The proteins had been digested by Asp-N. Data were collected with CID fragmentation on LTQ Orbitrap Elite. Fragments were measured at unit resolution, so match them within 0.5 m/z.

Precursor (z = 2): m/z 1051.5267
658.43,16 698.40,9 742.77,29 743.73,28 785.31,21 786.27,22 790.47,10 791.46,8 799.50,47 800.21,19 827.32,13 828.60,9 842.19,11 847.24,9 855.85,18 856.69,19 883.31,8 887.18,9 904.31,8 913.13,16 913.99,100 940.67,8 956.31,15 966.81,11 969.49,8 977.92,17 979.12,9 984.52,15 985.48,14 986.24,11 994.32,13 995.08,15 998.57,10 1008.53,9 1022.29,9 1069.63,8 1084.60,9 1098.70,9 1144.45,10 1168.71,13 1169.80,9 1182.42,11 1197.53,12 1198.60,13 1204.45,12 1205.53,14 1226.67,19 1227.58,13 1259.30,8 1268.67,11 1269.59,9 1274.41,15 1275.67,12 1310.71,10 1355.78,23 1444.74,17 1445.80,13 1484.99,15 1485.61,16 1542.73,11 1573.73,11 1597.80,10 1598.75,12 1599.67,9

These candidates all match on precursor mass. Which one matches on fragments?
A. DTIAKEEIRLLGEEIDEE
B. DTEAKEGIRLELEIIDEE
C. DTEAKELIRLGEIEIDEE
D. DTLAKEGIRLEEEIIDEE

Answer: D

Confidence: confident
Labelled peaks:
* 1444.74 = y12
* 1573.73 = y13
* 887.18 = y15^2
* 658.43 = b6
* 828.60 = b8
* 984.52 = b9
* 1226.67 = b11
* 1355.78 = b12
* 1597.80 = b14
* 799.50 = b14^2
* 698.40 = b7-NH3
* 904.31 = b16-H2O^2
* 1227.58 = b11+i
* 1445.80 = y12+i
* 1598.75 = b14+i